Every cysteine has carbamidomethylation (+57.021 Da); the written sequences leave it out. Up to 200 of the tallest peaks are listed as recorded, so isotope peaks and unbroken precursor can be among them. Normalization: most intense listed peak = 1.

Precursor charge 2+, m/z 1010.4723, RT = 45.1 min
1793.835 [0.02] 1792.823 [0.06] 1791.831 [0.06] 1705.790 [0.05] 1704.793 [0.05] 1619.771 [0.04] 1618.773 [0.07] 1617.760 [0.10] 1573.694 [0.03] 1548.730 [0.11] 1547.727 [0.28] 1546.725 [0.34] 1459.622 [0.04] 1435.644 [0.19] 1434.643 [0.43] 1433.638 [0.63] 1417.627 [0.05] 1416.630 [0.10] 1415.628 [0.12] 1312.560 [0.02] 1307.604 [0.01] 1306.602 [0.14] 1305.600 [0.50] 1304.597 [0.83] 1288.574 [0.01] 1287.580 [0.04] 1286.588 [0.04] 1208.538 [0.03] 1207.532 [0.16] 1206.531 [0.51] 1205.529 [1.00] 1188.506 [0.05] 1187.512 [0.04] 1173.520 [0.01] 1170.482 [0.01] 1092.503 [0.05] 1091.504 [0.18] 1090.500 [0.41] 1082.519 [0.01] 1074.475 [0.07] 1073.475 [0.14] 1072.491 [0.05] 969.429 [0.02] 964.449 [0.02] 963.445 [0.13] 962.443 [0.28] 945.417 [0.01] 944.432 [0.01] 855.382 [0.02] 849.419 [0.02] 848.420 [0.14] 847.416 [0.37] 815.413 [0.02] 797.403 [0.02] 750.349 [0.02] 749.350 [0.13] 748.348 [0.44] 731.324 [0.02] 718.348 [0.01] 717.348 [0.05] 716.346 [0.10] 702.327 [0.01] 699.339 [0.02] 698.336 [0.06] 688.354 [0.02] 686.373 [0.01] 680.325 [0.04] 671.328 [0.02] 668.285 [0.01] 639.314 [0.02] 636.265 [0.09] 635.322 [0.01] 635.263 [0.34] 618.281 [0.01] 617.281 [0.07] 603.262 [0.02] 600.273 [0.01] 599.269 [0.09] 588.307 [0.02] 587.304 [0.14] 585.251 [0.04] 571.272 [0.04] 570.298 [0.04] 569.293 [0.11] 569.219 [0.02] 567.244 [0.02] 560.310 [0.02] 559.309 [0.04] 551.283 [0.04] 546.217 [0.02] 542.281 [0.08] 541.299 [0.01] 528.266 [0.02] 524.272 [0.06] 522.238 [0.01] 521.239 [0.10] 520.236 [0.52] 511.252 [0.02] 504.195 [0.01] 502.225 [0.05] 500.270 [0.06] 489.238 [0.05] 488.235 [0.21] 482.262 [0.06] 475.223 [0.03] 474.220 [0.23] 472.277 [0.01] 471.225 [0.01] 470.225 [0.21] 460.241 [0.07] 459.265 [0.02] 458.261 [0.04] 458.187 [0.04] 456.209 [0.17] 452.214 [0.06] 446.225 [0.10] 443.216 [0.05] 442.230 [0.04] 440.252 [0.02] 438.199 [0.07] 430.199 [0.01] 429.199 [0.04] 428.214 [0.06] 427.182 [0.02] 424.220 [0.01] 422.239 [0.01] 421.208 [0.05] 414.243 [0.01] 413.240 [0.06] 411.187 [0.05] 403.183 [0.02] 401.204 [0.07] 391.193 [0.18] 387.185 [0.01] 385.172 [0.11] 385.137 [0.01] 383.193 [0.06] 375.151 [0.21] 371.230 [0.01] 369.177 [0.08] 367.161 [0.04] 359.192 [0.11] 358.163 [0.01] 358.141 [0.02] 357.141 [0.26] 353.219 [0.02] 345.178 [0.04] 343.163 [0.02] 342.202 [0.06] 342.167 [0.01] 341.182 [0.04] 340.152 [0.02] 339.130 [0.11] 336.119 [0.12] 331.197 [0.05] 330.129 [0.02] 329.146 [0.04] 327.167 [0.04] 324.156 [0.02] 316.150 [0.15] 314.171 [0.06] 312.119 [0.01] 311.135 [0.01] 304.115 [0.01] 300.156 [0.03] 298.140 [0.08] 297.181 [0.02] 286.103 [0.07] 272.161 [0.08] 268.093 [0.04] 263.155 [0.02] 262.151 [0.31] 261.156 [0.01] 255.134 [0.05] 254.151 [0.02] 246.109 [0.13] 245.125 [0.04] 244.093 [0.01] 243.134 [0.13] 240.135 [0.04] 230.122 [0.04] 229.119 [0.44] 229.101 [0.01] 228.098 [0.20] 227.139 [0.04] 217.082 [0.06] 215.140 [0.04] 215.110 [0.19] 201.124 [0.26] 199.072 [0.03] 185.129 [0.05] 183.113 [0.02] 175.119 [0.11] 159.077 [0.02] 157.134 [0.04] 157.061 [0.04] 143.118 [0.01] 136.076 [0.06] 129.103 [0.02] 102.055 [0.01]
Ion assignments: 102.06 immonium E, 157.13 internal AL-CO, 159.08 internal SA, 175.12 y1, 185.13 internal AL, 199.07 internal ES-H2O, 201.12 a2, 215.14 internal LE-CO, 217.08 internal ES, 228.10 internal SSA-H2O, 229.10 internal SSA-H2O 13C, 229.12 b2, 230.12 b2 13C, 243.13 internal LE, 244.09 internal DQ, 245.13 y2-NH3, 246.11 internal SSA, 254.15 internal SAL-H2O, 262.15 y2, 263.16 y2 13C, 272.16 internal SAL, 286.10 internal ESS-H2O, 298.14 b3-H2O, 304.12 internal ESS, 314.17 internal ALE, 316.15 b3, 340.15 internal LDE-H2O, 342.20 internal LEV, 343.16 internal VDQ, 358.16 internal LDE, 359.19 internal SSAL, 375.15 internal ESSA, 385.17 b4-H2O, 391.19 y3, 401.20 internal SALE, 403.18 b4, 413.24 internal ALEV, 414.24 internal ALEV 13C, 443.22 internal DVLD, 446.23 a5, 456.21 b5-H2O, 458.19 internal VDQD, 474.22 b5, 475.22 b5 13C, 502.23 y4-H2O, 520.24 y4, 521.24 y4 13C, 522.24 y4 13C2, 559.31 a6, 560.31 a6 13C, 569.29 b6-H2O, 570.30 b6-H2O 13C, 587.30 b6, 588.31 b6 13C, 603.26 y10^2, 635.26 y5, 636.27 y5 13C, 688.35 a7, 698.34 b7-H2O, 699.34 b7-H2O 13C, 716.35 b7, 717.35 b7 13C, 718.35 b7 13C2, 731.32 y6-NH3, 748.35 y6, 749.35 y6 13C, 750.35 y6 13C2, 797.40 b8-H2O, 815.41 b8, 847.42 y7, 848.42 y7 13C, 849.42 y7 13C2, 944.43 y8-H2O, 945.42 y8-NH3, 962.44 y8, 963.45 y8 13C, 964.45 y8 13C2, 1072.49 y9-H2O, 1073.48 y9-NH3, 1074.48 y9-NH3 13C, 1090.50 y9, 1091.50 y9 13C, 1092.50 y9 13C2, 1173.52 b11, 1187.51 y10-H2O, 1188.51 y10-NH3, 1205.53 y10, 1206.53 y10 13C, 1207.53 y10 13C2, 1208.54 y10 13C3, 1286.59 y11-H2O, 1287.58 y11-NH3, 1288.57 y11-NH3 13C, 1304.60 y11, 1305.60 y11 13C, 1306.60 y11 13C2, 1307.60 y11 13C3, 1415.63 y12-H2O, 1416.63 y12-H2O 13C, 1417.63 y12-H2O 13C2, 1433.64 y12, 1434.64 y12 13C, 1435.64 y12 13C2, 1546.73 y13, 1547.73 y13 13C, 1548.73 y13 13C2, 1617.76 y14, 1618.77 y14 13C, 1619.77 y14 13C2, 1704.79 y15, 1705.79 y15 13C, 1791.83 y16, 1792.82 y16 13C, 1793.84 y16 13C2
Putative peptide: VESSALEVDQDVLDEESR
Certainty: confident
Not ruled out: none close
Chemical formula: C82H134N22O37 | Theoretical neutral mass: 2018.9280 Da | Intensity explained: 80% | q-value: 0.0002 | From protein: Sorting nexin-16 (SNX16, P57768) | Residues: 296-313 | Protein's organism: Homo sapiens | Order not shown by the fragments: V1-E2

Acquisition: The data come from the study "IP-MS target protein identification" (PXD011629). Experimental condition: material: SDS-PAGE gel band of immunoprecipitate; treatment: immunoprecipitation with monoclonal antibody; extract: antibody pull-down, in-gel digest. Protein digestion was performed with trypsin. The experiment used HCD for fragmentation.